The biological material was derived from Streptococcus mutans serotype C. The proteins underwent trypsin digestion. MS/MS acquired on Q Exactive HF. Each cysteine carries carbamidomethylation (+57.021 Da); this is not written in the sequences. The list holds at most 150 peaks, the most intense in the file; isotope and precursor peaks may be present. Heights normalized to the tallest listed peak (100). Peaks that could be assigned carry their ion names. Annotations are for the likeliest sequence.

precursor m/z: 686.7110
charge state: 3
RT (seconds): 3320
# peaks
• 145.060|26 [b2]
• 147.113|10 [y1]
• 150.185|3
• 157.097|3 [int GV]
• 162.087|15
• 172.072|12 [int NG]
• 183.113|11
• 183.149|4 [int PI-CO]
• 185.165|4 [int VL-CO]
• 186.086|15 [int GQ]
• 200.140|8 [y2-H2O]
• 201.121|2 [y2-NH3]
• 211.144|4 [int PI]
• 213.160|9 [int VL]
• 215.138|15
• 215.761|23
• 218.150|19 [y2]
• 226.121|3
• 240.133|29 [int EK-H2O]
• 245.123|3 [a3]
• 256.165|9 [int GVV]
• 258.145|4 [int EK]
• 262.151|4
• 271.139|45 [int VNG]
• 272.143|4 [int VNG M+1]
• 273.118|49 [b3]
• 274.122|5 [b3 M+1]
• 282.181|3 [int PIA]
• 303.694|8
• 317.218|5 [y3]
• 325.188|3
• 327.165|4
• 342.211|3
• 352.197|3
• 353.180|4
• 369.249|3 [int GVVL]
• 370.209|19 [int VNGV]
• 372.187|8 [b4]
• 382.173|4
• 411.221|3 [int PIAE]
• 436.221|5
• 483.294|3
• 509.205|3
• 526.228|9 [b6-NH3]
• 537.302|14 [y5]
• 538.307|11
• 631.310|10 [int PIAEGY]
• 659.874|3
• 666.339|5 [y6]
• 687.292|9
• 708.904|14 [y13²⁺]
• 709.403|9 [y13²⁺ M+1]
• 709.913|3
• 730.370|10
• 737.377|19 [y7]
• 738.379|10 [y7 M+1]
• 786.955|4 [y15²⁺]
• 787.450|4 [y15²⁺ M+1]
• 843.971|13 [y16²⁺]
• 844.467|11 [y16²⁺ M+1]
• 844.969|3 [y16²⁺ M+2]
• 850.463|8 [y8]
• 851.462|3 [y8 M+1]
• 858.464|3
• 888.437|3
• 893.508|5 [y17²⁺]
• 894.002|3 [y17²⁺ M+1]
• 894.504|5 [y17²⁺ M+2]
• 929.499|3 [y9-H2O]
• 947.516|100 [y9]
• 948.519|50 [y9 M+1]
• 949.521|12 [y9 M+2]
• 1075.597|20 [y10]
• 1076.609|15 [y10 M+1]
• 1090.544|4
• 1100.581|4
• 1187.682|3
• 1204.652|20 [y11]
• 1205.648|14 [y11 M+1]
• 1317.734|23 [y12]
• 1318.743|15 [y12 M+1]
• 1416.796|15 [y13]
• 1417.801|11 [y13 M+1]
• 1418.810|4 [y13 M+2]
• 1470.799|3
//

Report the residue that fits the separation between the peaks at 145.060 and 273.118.
That is a gap of 128.058, so it matches glutamine (Q) (residue mass 128.059).

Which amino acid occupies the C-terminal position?
Lysine, K.

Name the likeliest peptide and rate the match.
{"SGQVNGVVLEKPIAEGYVAK": "very strong"}

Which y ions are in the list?
y1, y2, y3, y5, y6, y7, y8, y9, y10, y11, y12, y13, y15, y16 and y17.

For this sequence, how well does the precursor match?
The mass error is -2.2 ppm, as the calculated m/z is 686.7125.

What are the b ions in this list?
b2, b3 and b4.

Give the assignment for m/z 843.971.
Assignment for m/z 843.971: y16²⁺, i.e. the last 16 residues (NGVVLEKPIAEGYVAK), charge 2+.